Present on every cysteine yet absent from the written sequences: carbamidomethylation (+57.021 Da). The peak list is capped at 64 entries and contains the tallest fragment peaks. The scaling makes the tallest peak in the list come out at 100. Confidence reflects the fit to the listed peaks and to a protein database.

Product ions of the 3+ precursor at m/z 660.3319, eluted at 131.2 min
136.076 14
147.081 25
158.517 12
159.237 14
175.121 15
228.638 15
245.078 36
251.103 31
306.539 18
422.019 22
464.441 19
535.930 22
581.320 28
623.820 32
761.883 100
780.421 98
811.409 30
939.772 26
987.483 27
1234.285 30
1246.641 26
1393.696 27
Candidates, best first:
  EDIVFETDHILESLYR (prob. 90%)
Mods: none
Formula: C89H135N21O30
Calculated monoisotopic mass: 1977.9684 Da
Error: +2.8 ppm
Explained intensity: 52%
Bonds covered: 6 of 15
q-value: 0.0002
From protein: Syntaxin-11 (Stx11, Q3U5V8)
Protein positions: 31-46
Measured neutral mass: 1977.974 Da
Interpreted peaks: imm(Y) (136.076), y1 (175.121), b2 (245.078), y10++ (623.820), y12++ (761.883), y6 (780.421), y13++ (811.409), y10 (1246.641)

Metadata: Source organism: Mus musculus. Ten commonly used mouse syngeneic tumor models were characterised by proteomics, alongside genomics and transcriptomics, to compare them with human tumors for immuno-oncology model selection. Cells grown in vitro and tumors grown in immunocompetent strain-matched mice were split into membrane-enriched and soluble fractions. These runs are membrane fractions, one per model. Recorded for this sample: strain: EL4; tumor type: T cell lymphoma; extract: membrane-enriched fraction. Digest: trypsin. The instrument in this experiment was Q Exactive; ions were fragmented by HCD.